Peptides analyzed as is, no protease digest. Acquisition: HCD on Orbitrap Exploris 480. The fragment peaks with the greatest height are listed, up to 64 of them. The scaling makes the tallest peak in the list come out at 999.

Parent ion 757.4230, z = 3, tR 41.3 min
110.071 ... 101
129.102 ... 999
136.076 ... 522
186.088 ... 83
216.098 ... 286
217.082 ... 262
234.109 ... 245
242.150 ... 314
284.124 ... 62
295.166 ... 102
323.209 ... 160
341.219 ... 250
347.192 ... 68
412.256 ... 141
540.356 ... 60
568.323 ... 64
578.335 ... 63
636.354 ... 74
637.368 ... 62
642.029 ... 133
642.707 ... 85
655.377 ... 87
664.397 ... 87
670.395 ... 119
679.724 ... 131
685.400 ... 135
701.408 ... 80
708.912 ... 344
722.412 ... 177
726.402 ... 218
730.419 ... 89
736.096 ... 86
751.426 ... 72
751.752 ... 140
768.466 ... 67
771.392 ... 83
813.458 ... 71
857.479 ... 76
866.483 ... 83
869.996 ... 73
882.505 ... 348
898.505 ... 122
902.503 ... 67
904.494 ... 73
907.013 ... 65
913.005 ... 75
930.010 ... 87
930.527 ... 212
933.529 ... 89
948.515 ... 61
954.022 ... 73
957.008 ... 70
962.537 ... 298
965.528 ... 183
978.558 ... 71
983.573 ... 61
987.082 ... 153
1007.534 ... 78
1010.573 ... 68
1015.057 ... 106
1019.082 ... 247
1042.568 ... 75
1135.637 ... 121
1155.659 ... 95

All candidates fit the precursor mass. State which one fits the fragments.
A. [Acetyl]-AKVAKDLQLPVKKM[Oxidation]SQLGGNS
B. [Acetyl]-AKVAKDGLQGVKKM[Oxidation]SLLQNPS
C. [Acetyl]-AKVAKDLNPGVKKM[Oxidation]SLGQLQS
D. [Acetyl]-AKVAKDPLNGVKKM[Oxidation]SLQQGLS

Option C: [Acetyl]-AKVAKDLNPGVKKM[Oxidation]SLGQLQS.

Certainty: 99%
Fragment assignments:
186.088 → int(GQ)
216.098 → y2-H2O
217.082 → y2-NH3
234.109 → y2
242.150 → b2
323.209 → b3-H2O
341.219 → b3
347.192 → y3
412.256 → b4
540.356 → b5
568.323 → b11(2+)
637.368 → b6-H2O
655.377 → b6
736.096 → p-CH4SO(3+)
751.426 → p-H2O(3+)
751.752 → p-NH3(3+)
768.466 → b7
813.458 → b15(2+)
869.996 → b16(2+)
882.505 → b8
898.505 → b17(2+)
930.010 → y17(2+)
933.529 → y18-CH4SO(2+)
954.022 → b18-NH3(2+)
957.008 → y18-NH3(2+)
962.537 → b18(2+)
965.528 → y18(2+)
1007.534 → y9
1010.573 → b19-NH3(2+)
1015.057 → y19(2+)
1019.082 → b19(2+)
1135.637 → b11